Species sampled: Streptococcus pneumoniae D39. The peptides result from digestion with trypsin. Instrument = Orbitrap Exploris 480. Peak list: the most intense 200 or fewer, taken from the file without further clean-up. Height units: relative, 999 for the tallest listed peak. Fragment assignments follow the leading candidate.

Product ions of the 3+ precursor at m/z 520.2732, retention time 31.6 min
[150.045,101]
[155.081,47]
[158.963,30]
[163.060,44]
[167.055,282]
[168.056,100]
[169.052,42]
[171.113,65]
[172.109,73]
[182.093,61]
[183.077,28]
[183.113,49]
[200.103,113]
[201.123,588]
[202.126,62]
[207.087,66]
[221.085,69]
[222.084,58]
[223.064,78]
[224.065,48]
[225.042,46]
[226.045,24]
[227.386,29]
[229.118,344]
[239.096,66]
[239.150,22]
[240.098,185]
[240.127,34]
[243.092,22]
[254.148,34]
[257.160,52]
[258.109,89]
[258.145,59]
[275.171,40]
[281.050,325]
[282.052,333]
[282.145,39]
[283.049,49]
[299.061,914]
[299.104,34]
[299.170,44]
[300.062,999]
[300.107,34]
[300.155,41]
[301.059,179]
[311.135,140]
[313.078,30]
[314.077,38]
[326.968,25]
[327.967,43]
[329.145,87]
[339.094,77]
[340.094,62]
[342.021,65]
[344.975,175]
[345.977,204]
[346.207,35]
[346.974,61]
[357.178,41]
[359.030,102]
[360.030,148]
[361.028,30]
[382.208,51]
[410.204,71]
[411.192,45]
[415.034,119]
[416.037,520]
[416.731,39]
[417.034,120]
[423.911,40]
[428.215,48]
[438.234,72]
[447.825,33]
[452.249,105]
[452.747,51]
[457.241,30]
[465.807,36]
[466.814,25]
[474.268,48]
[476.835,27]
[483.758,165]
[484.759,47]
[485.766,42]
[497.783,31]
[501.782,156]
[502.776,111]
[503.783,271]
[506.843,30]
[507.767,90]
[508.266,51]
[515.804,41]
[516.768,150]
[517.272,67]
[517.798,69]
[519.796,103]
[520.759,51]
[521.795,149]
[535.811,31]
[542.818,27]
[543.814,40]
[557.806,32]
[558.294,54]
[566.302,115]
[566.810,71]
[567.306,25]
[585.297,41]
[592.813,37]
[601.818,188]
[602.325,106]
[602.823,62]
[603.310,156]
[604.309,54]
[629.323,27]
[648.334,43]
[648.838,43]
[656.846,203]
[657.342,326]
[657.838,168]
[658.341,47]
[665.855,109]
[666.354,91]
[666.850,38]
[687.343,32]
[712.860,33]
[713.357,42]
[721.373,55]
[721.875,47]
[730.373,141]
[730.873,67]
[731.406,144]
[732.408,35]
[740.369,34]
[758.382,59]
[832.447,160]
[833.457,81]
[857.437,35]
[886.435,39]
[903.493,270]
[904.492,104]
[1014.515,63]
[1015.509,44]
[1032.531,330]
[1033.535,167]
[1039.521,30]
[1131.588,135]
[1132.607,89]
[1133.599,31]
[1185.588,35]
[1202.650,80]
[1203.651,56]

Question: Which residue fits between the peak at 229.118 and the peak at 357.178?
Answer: Gap 128.060: glutamine (Q), residue mass 128.059.

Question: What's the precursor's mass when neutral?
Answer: Subtract 1.00728 from the m/z and multiply the result by 3: 1557.798 Da.

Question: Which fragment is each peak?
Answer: y2 (275.171); y3 (346.207); y4 (474.268); y5 (603.310); y6 (731.406); y7 (832.447); y7(2+) (416.731); y8 (903.493); y8(2+) (452.249); y9 (1032.531); y9(2+) (516.768); y10 (1131.588); y10(2+) (566.302); y11 (1202.650); y11(2+) (601.818); y12(2+) (665.855); y13(2+) (730.373); b2 (229.118); b3 (357.178); b4 (428.215); y2-H2O (257.160); y2-NH3 (258.145); y4-NH3 (457.241); y5-H2O (585.297); y9-H2O (1014.515); y9-H2O(2+) (507.767); y11-H2O(2+) (592.813); y12-H2O(2+) (656.846); y12-NH3(2+) (657.342); y13-H2O(2+) (721.373); b4-H2O (410.204); b4-NH3 (411.192); a2 (201.123); internal AVE-H2O (282.145); internal QAV (299.170); internal AVE (300.155); internal EQA-H2O (311.135); internal EQA (329.145); a2 13C (202.126); y8(2+) 13C (452.747); y9-H2O(2+) 13C (508.266); y9(2+) 13C (517.272); y11(2+) 13C (602.325); y11(2+) 13C2 (602.823); y5 13C (604.309); y12-NH3(2+) 13C (657.838); y12-NH3(2+) 13C2 (658.341); y12(2+) 13C (666.354); y12(2+) 13C2 (666.850); y13-H2O(2+) 13C (721.875); y13(2+) 13C (730.873); y6 13C (732.408); y7 13C (833.457); y8 13C (904.492); y9 13C (1033.535); y11 13C (1203.651)

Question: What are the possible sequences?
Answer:
#1 VEQAVEATKEQAQK: 0.99

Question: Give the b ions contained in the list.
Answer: b2, b3 and b4.

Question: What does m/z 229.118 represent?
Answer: m/z 229.118 = b2; the first 2 residues (VE), charge 1+.

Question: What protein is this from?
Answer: Helicase (SPD_0490, A0A0H2ZMK3), residues 54 to 67.

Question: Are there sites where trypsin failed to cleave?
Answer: The enzyme failed to cut after K9, giving a count of 1.